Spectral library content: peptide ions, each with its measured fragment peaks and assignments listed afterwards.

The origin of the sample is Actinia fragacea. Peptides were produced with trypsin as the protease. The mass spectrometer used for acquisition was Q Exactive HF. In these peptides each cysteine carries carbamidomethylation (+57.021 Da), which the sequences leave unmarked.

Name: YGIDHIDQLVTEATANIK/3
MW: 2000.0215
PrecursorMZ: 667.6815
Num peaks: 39
104.053 17
120.080 32
123.684 11
129.102 22 y1-H2O
136.075 53 immonium Y
147.112 15 y1
165.977 13
183.517 10
201.122 19 int VT
213.086 11 int TE-H2O
231.096 20 int TE
274.103 14
290.115 23
312.931 12
358.172 13 int ATAN
359.027 20
445.275 16 y4
471.717 21 b8++
514.259 13
546.321 23 y5
553.166 12
617.358 50 y6
664.290 13
746.400 41 y7
747.416 18
763.010 13
814.370 19 b7
831.389 15
847.448 100 y8
878.440 12
899.431 20
931.541 19
942.426 98 b8
946.513 18 y9
1053.832 13
1055.511 91 b9
1115.610 13
1398.795 15
1852.084 13
Reliability: 99%

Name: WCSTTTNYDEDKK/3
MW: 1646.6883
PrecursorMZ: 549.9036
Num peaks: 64
102.055 17 immonium E
110.071 38
116.071 7
127.050 13
129.102 93 y1-H2O
130.065 18
130.086 18 y1-NH3
132.080 27
133.043 20 immonium C(cam)
136.075 79 immonium Y
143.081 7
145.097 8
147.112 32 y1
157.060 8
159.091 100 immonium W
161.092 7 int ST-CO
170.060 48
171.076 8 int ST-H2O
173.091 11
175.119 12
185.092 12
189.086 7 int ST
201.087 10
204.113 9
210.038 10
216.097 8 int TN
226.118 14
239.113 7
244.129 13 int DK
248.070 12 int CS
267.108 16
272.123 9
275.207 40 y2
278.113 7 int NY
279.096 8 int YD
302.095 8
319.121 11 a2
330.090 8
347.116 17 b2
349.116 7 int CST
373.171 7 int EDK
390.233 10 y3
399.187 8 y6++
408.190 12
415.223 18
436.246 10
501.263 8 y4-H2O
519.276 16 y4
580.270 8
634.302 43 y5
675.363 8
721.352 8
732.385 8
797.365 35 y6
813.369 8
829.441 11
834.438 18
871.487 17
894.380 16 y7-NH3
911.408 27 y7
963.486 12
995.428 10 y8-NH3
1012.458 17 y8
1113.503 9 y9
Reliability: 99%

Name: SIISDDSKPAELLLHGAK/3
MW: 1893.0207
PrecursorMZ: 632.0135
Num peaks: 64
102.055 5 immonium E
104.053 5
110.071 10 immonium H
120.081 16
128.107 4
129.102 42 y1-H2O
130.050 5
133.043 6
136.075 11
143.117 11
147.076 10
147.112 9 y1
159.091 6
171.112 6
173.128 100 a2
175.118 6
200.138 4 y2-H2O
201.123 43 b2
203.066 4 int SD
203.102 9
210.509 17
215.807 4
216.134 9 int SK
223.155 4 int LH-CO
228.134 5
231.097 7
235.107 5
242.149 5
244.164 5
249.159 6
251.149 5 int LH
260.407 4
275.170 5 y3
275.207 5
294.180 6
318.092 6 int SDD
322.139 5
331.142 9
405.124 8 int SDDS
412.228 11 y4
418.218 11
444.226 6
525.313 9 y5
554.225 4
638.396 4 y6
683.883 9
747.401 4 y14++
747.896 5 y14++ isotope
751.478 5 y7
774.448 4
790.915 26 y15++
808.321 6
829.370 5
847.453 24 y16++
928.515 5
963.489 8
986.415 4
1014.548 6
1034.411 8
1048.610 45 y10
1056.513 4
1092.559 6
1127.635 4
1929.558 4
Reliability: 99%

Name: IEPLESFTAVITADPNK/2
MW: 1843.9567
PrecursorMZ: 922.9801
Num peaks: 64
103.366 12
110.237 13
110.482 12
129.101 14 y1-H2O
147.112 17 y1
173.080 25
183.148 79 int PL-CO
188.063 18
194.948 13
205.870 16
208.971 15
210.303 14
211.143 79 int PL
215.138 50 a2
243.132 55 b2
340.184 100 b3
343.642 12
358.206 94 y3
372.321 13
388.891 12
401.109 28
409.208 18
416.074 16
417.080 16
427.216 38 int PLES
473.233 30 y4
491.164 14
494.011 14
544.268 24 y5
574.282 23 int PLESF
613.810 15
629.301 12
645.316 72 y6
648.136 14
648.206 13
650.165 15
657.316 28
659.571 13
707.027 14
728.359 14
758.401 67 y7
789.220 16
793.407 19 y15-NH3++
801.915 32 y15++
802.419 70
845.435 19
857.464 48 y8
885.401 13
913.363 15
928.498 47 y9
958.505 17
1029.552 66 y10
1096.170 15
1176.608 25 y11
1177.621 27 y11 isotope
1240.385 17
1244.369 17
1245.626 17 y12-H2O
1246.629 19 y12-NH3
1263.645 54 y12
1264.650 61 y12 isotope
1392.699 83 y13
1506.787 22
1602.823 22 y15
Reliability: 90%